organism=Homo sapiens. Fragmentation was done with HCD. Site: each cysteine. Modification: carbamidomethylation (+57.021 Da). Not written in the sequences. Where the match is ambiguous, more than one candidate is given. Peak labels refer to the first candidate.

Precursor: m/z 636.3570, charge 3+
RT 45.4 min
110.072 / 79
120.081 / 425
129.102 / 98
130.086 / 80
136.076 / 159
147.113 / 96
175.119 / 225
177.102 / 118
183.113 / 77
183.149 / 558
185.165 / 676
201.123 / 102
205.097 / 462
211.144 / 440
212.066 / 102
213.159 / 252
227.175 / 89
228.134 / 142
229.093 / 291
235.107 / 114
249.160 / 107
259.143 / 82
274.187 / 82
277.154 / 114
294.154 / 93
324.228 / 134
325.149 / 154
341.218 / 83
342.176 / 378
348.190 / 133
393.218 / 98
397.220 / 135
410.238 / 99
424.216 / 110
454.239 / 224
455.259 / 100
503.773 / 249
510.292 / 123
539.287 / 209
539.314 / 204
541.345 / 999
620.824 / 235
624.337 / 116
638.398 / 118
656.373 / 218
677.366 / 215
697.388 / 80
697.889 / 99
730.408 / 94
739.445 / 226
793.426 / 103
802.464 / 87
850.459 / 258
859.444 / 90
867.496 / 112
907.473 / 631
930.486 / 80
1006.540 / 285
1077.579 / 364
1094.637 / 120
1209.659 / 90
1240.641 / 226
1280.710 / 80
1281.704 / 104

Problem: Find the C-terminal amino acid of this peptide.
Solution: Arginine, written R.

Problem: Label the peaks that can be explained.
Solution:
175.119  y1
274.187  y2
541.345  y5
656.373  y6
793.426  y7
397.220  y7^2
850.459  y8
907.473  y9
454.239  y9^2
1006.540  y10
503.773  y10^2
1077.579  y11
539.287  y11^2
1240.641  y12
620.824  y12^2
677.366  y13^2
213.159  b2
424.216  b4-NH3
185.165  a2
183.149  internal-PL-CO
211.144  internal-PL
227.175  internal-LL
228.134  internal-LN
229.093  internal-NN
235.107  internal-YA
249.160  internal-LY-CO
277.154  internal-LY
341.218  internal-NLL
342.176  internal-LNN
348.190  internal-LYA
455.259  internal-LNNL
110.072  immonium H
136.076  immonium Y

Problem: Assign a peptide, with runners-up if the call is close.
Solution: VLNNLLYAVGGHDGPLVR (confidence 90%)

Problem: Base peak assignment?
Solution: At m/z 541.345: y5, corresponding to the last 5 residues (GPLVR), charge 1+.

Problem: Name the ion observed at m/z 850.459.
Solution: Assignment for m/z 850.459: y8, i.e. the last 8 residues (GHDGPLVR), charge 1+.